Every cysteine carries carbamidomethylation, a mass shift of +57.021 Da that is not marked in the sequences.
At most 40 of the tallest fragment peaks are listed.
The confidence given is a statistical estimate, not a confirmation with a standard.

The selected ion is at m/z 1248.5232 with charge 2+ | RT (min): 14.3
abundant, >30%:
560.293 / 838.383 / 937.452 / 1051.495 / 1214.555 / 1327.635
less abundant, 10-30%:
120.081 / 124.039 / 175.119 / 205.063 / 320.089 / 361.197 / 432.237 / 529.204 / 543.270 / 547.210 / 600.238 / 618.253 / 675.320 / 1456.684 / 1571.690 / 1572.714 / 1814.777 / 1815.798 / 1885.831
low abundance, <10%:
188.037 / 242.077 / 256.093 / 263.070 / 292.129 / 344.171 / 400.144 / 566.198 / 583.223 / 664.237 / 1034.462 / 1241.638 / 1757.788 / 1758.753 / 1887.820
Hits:
- GM(ox)DSGFAGGEDEIYNVYDQAWR	almost certain
Modifications: oxidation on M2
Chemical formula: C108H150N28O39S
Precursor error: -0.7 ppm
Intensity explained: 86%
Backbone bonds with an ion: 17 of 21
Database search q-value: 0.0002
Neutral mass: 2495.032 Da
What each peak is: immonium F = 120.081 | y1 = 175.119 | b2 = 205.063 | b3-CH4SO = 256.093 | int M(ox)D = 263.070 | int SGF = 292.129 | b3 = 320.089 | y2-NH3 = 344.171 | y2 = 361.197 | b5-CH4SO = 400.144 | y3 = 432.237 | y4-NH3 = 543.270 | b6-CH4SO = 547.210 | y4 = 560.293 | b7-CH4SO = 618.253 | b7-H2O = 664.237 | y5 = 675.320 | y6 = 838.383 | y7 = 937.452 | y8-NH3 = 1034.462 | y8 = 1051.495 | y9 = 1214.555 | y10 = 1327.635 | y11 = 1456.684 | y12 = 1571.690 | y14 = 1757.788 | y15 = 1814.777 | y16 = 1885.831

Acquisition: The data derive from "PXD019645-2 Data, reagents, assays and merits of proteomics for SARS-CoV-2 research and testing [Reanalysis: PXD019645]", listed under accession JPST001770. The peptides come from proteins digested with trypsin. Analysis was carried out on Orbitrap Fusion Lumos.